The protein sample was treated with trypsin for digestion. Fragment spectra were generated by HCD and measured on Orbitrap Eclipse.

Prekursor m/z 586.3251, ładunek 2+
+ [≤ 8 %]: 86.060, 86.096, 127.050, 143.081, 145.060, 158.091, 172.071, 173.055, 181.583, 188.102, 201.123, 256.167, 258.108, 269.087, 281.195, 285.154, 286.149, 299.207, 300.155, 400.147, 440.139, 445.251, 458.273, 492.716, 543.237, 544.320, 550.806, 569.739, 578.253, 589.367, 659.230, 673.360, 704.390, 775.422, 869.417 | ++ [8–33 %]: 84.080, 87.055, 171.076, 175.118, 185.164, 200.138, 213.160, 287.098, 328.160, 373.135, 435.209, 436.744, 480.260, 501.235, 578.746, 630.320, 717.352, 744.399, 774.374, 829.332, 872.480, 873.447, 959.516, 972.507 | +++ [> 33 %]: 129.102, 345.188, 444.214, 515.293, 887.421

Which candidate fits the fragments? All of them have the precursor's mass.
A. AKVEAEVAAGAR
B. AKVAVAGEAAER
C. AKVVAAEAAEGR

Option A. The b and y ion matches total 10 for A, 6 for B and 7 for C.

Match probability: 0.99
Fragment assignments: 84.08 immonium K-NH3 | 158.09 y1-NH3 | 175.12 y1 | 200.14 b2 | 281.20 b3-H2O | 286.15 y3-NH3 | 299.21 b3 | 445.25 y5 | 544.32 y6 | 550.81 y11²⁺ | 673.36 y7 | 744.40 y8 | 873.45 y9 | 972.51 y10
Probable second peptide in the scan: VLSPADKTNVK (2+), giving 213.16 b2 | 589.37 y5 | 704.39 y6 | 872.48 y8 | 959.52 y9